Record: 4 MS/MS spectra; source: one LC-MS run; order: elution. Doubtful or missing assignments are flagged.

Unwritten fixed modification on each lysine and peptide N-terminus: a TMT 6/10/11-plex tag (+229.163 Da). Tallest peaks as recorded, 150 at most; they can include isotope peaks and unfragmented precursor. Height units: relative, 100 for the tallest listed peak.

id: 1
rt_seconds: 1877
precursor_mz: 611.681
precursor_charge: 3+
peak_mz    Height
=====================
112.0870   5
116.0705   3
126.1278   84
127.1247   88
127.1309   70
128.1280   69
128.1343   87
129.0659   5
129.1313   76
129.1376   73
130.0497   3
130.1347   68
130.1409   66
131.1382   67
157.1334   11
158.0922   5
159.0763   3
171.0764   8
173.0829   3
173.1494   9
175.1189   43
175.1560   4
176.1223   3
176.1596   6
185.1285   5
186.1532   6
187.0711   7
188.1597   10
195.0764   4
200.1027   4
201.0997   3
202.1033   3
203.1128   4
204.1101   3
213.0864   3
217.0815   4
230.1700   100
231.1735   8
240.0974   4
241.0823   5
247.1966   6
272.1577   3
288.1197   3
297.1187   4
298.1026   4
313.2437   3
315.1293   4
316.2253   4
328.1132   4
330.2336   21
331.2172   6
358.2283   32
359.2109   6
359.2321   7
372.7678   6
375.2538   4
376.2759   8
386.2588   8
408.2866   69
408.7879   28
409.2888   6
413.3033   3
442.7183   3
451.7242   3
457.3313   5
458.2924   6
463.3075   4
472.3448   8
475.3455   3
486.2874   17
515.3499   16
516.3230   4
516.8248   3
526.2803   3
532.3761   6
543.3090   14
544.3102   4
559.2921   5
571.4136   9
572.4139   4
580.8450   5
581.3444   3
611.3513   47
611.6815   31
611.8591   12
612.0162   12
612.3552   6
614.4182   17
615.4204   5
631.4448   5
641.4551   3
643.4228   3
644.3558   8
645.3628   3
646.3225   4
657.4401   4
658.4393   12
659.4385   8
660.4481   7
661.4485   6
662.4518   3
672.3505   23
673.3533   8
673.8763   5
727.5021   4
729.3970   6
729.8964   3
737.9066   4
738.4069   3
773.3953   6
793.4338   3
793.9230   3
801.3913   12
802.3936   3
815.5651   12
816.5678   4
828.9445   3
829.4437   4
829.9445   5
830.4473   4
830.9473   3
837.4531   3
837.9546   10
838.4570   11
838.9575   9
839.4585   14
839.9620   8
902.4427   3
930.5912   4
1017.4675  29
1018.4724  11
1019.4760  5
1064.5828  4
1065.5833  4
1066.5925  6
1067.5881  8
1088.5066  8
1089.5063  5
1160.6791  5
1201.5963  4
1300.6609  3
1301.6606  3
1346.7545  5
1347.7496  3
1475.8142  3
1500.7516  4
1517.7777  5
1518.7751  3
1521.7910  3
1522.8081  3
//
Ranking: unidentified

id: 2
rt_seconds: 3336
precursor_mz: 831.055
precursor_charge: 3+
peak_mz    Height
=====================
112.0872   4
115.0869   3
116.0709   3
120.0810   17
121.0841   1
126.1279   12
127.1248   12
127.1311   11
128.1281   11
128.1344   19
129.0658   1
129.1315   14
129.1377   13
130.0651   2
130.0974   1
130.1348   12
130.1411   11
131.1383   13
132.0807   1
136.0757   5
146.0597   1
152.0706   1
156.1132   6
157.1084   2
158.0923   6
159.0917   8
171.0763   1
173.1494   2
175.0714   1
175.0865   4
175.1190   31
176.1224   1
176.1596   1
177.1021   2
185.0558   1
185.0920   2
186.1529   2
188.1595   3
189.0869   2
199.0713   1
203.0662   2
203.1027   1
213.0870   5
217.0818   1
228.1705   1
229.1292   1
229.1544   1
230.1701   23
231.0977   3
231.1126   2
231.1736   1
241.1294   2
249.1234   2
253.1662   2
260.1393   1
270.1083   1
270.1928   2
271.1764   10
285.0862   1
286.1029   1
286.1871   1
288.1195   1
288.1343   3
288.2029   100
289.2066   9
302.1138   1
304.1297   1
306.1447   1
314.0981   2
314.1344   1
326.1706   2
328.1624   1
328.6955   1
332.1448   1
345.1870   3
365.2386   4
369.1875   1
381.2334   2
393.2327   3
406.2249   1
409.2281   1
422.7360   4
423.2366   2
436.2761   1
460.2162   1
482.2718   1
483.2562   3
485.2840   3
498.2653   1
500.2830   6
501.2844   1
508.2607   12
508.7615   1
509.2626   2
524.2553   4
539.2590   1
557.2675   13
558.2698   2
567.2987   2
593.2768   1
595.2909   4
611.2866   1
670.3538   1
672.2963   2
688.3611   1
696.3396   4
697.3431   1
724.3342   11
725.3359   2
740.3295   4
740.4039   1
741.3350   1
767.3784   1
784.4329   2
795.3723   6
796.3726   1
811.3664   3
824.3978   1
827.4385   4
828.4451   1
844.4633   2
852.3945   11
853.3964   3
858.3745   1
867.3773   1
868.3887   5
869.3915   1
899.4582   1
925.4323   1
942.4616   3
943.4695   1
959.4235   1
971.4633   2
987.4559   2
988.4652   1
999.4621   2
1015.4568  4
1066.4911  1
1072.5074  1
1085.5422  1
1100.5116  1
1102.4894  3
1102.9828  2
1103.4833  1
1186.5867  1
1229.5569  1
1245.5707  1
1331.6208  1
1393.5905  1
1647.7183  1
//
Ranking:
* YDSEAGFTETW(+15.99)DSTRPDLR | likely, 70%
Identified fragments:
  112.09 Imm-R-NH3
  120.08 Imm-F
  121.08 Imm-F M+1
  126.13 tag reporter
  127.12 tag reporter
  127.13 tag reporter
  128.13 tag reporter
  128.13 tag reporter
  129.07 internal AG
  129.13 tag reporter
  129.14 tag reporter
  130.13 tag reporter
  130.14 tag reporter
  131.14 tag reporter
  136.08 Imm-Y
  157.11 y1-H2O
  158.09 y1-NH3
  159.09 Imm-W
  171.08 internal ST-H2O
  175.07 internal DS-CO
  175.12 y1
  176.12 y1 M+1
  185.06 internal DS-H2O
  185.09 internal PD-CO
  189.09 internal ST
  199.07 internal SE-H2O
  203.07 internal DS
  203.10 internal TE-CO
  213.09 internal PD
  217.08 internal SE
  230.17 intact tag
  231.10 internal TE
  231.11 internal FT-H2O
  231.17 intact tag M+1
  249.12 internal FT
  270.11 internal SEA-H2O
  270.19 y2-H2O
  271.18 y2-NH3
  288.12 internal SEA
  288.13 internal GFT-H2O
  288.20 y2
  289.21 y2 M+1
  304.13 internal TW(+15.99)
  306.14 internal GFT
  314.13 internal TET-H2O
  326.17 internal PDL
  328.70 y5(2+)
  332.14 internal TET
  345.19 internal STR
  365.24 a1
  369.19 internal RPD
  393.23 b1
  422.74 y7(2+)
  423.24 y7(2+) M+1
  460.22 internal DSTR
  482.27 y4-H2O
  483.26 y4-NH3
  500.28 y4
  501.28 y4 M+1
  508.26 b2
  509.26 b2 M+1
  567.30 a3
  595.29 b3
  696.34 a4
  697.34 a4 M+1
  724.33 b4
  725.34 b4 M+1
  740.40 y6-NH3
  767.38 a5
  795.37 b5
  796.37 b5 M+1
  824.40 a6
  827.44 y7-NH3
  828.45 y7-NH3 M+1
  844.46 y7
  852.39 b6
  853.40 b6 M+1
  942.46 y8-NH3
  943.47 y8-NH3 M+1
  971.46 a7
  999.46 b7
  1100.51 b8
  1102.49 b17(2+)
  1102.98 b17(2+) M+1
  1103.48 b17(2+) M+2
  1229.56 b9

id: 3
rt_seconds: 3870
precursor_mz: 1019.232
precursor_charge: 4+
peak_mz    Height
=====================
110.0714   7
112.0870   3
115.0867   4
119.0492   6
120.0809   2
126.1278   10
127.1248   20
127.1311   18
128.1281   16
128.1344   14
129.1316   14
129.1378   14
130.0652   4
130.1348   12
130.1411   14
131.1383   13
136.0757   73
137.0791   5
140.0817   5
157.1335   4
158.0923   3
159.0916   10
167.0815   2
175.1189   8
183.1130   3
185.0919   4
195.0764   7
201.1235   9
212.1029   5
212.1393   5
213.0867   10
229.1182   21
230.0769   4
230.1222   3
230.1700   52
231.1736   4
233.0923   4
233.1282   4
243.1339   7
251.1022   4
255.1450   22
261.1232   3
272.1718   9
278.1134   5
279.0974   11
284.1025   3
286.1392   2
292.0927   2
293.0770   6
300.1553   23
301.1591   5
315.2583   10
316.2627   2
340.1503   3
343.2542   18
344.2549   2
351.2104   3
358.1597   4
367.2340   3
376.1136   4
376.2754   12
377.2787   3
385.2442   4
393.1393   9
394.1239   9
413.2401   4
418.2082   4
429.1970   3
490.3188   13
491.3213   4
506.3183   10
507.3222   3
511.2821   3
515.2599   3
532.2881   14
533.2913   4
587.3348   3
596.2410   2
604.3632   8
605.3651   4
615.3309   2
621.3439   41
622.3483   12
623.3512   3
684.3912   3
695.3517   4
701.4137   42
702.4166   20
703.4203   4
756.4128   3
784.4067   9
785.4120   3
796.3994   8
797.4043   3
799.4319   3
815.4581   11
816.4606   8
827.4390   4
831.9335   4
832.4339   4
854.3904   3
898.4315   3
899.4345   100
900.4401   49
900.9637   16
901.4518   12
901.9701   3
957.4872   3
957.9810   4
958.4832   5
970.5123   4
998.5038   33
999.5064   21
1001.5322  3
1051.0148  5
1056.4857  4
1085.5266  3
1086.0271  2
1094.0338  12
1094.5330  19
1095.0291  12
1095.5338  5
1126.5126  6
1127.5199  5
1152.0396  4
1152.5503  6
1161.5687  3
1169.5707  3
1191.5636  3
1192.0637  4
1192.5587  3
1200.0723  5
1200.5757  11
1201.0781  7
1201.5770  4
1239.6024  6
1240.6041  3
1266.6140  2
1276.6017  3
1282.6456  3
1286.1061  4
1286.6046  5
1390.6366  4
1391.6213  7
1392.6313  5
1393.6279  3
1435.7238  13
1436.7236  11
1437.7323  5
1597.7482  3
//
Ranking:
* IYDYDVYN(+0.98)DLGNPDSGENHARPVLGGSETYPYPR | toss-up, 45%
* IYDYDVYNDLGNPDSGEN(+0.98)HARPVLGGSETYPYPR | long shot, 30%
* IYDYDVYNDLGN(+0.98)PDSGENHARPVLGGSETYPYPR | long shot, 10%
Identified fragments (top candidate):
  110.07 Imm-H
  112.09 Imm-R-NH3
  126.13 tag reporter
  127.12 tag reporter
  127.13 tag reporter
  128.13 tag reporter
  128.13 tag reporter
  129.13 tag reporter
  129.14 tag reporter
  130.13 tag reporter
  130.14 tag reporter
  131.14 tag reporter
  136.08 Imm-Y
  137.08 Imm-Y M+1
  158.09 y1-NH3
  175.12 y1
  185.09 internal PD-CO
  201.12 internal DL-CO
  212.10 internal NP
  213.09 internal PD
  229.12 internal DL
  230.12 internal DL M+1
  230.17 intact tag
  231.17 intact tag M+1
  233.13 internal YP-CO
  251.10 internal YD-CO
  255.15 y2-NH3
  261.12 internal YP
  272.17 y2
  279.10 internal YD
  286.14 internal DLG
  315.26 a1
  316.26 a1 M+1
  343.25 b1
  344.25 b1 M+1
  367.23 internal PVLG
  394.12 internal DYD
  418.21 y3-NH3
  506.32 b2
  507.32 b2 M+1
  515.26 y4-NH3
  532.29 y4
  533.29 y4 M+1
  621.34 b3
  622.35 b3 M+1
  623.35 b3 M+2
  695.35 y5
  756.41 a4
  784.41 b4
  785.41 b4 M+1
  796.40 y6
  797.40 y6 M+1
  831.93 y15(2+)
  832.43 y15(2+) M+1
  899.43 b5
  900.44 b5 M+1
  957.49 y17(2+)
  957.98 y17(2+) M+1
  958.48 y17(2+) M+2
  970.51 a6
  998.50 b6
  999.51 b6 M+1
  1085.53 y20-NH3(2+)
  1086.03 y20-NH3(2+) M+1
  1094.03 y20(2+)
  1094.53 y20(2+) M+1
  1095.03 y20(2+) M+2
  1095.53 y20(2+) M+3
  1126.51 y10
  1127.52 y10 M+1
  1161.57 b7
  1191.56 y22-NH3(2+)
  1192.06 y22-NH3(2+) M+1
  1192.56 y22-NH3(2+) M+2
  1200.07 y22(2+)
  1200.58 y22(2+) M+1
  1201.08 y22(2+) M+2
  1201.58 y22(2+) M+3
  1239.60 y11
  1240.60 y11 M+1
  1276.60 b8
  1391.62 b9
  1392.63 b9 M+1
  1393.63 b9 M+2
  1435.72 y13
  1436.72 y13 M+1
  1437.73 y13 M+2

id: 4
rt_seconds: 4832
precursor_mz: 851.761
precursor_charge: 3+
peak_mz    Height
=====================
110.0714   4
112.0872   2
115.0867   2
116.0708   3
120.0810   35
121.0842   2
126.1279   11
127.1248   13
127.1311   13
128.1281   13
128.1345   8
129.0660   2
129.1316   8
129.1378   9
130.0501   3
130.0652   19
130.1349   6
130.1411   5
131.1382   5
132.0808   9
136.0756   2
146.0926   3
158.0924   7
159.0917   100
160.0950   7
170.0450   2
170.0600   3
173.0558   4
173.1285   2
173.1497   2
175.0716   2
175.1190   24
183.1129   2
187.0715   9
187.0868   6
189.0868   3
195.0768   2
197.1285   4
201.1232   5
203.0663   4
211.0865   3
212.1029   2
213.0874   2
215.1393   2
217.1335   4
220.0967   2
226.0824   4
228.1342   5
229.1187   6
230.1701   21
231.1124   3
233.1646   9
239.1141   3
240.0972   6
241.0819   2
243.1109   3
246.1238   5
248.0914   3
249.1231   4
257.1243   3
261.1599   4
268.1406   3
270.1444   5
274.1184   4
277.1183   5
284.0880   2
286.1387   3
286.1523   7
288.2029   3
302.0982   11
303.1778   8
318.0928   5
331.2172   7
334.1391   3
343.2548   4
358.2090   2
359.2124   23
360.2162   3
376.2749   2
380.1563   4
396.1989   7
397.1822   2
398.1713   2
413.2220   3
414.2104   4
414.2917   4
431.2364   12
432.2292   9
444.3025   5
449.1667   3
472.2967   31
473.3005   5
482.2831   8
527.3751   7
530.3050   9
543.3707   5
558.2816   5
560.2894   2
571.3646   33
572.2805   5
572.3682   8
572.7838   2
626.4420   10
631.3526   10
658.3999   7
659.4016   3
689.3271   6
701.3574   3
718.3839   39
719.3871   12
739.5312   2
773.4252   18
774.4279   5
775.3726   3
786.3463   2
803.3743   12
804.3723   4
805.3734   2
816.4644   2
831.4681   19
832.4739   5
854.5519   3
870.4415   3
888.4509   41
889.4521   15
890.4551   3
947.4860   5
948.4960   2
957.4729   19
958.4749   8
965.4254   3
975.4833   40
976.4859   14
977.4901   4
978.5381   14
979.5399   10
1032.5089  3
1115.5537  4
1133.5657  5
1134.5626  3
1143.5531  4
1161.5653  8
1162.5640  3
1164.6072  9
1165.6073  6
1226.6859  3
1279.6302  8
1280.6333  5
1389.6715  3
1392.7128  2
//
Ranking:
* ELVSDDSWLN(+0.98)GEFISTVQQR | near certain, 99%
Organism: Pisum sativum
Identified fragments:
  112.09 Imm-R-NH3
  120.08 Imm-F
  121.08 Imm-F M+1
  126.13 tag reporter
  127.12 tag reporter
  127.13 tag reporter
  128.13 tag reporter
  128.13 tag reporter
  129.13 tag reporter
  129.14 tag reporter
  130.13 tag reporter
  130.14 tag reporter
  131.14 tag reporter
  158.09 y1-NH3
  159.09 Imm-W
  160.10 Imm-W M+1
  173.06 internal N(+0.98)G
  173.13 internal IS-CO
  175.07 internal SD-CO
  175.12 y1
  183.11 internal IS-H2O
  187.07 internal GE
  189.09 internal ST
  201.12 internal IS
  203.07 internal SD
  228.13 internal VQ
  229.12 internal LN(+0.98)
  230.17 intact tag
  233.16 internal FI-CO
  246.12 internal SW-CO
  249.12 internal EF-CO
  257.12 internal QQ
  261.16 internal FI
  274.12 internal SW
  277.12 internal EF
  284.09 internal N(+0.98)GE-H2O
  286.14 internal LN(+0.98)G
  286.15 y2-NH3
  302.10 internal N(+0.98)GE
  303.18 y2
  318.09 internal SDD
  331.22 a1
  334.14 internal GEF
  359.21 b1
  360.22 b1 M+1
  414.21 y3-NH3
  431.24 y3
  444.30 a2
  449.17 internal N(+0.98)GEF
  472.30 b2
  473.30 b2 M+1
  530.31 y4
  543.37 a3
  571.36 b3
  572.37 b3 M+1
  631.35 y5
  658.40 b4
  659.40 b4 M+1
  701.36 y6-NH3
  718.38 y6
  719.39 y6 M+1
  773.43 b5
  774.43 b5 M+1
  831.47 y7
  832.47 y7 M+1
  870.44 b6-H2O
  888.45 b6
  889.45 b6 M+1
  890.46 b6 M+2
  947.49 a7
  948.50 a7 M+1
  957.47 b7-H2O
  958.47 b7-H2O M+1
  975.48 b7
  976.49 b7 M+1
  977.49 b7 M+2
  978.54 y8
  979.54 y8 M+1
  1133.57 a8
  1134.56 a8 M+1
  1143.55 b8-H2O
  1161.57 b8
  1162.56 b8 M+1
  1164.61 y10
  1165.61 y10 M+1
  1279.63 y11
  1280.63 y11 M+1
  1389.67 b10
  1392.71 y12

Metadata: Material from Lathyrus oleraceus subsp. oleraceus was analysed. The sample: material: seed protein isolate. The enzyme used for digestion was trypsin. Acquisition details: instrument Q Exactive, fragmentation HCD.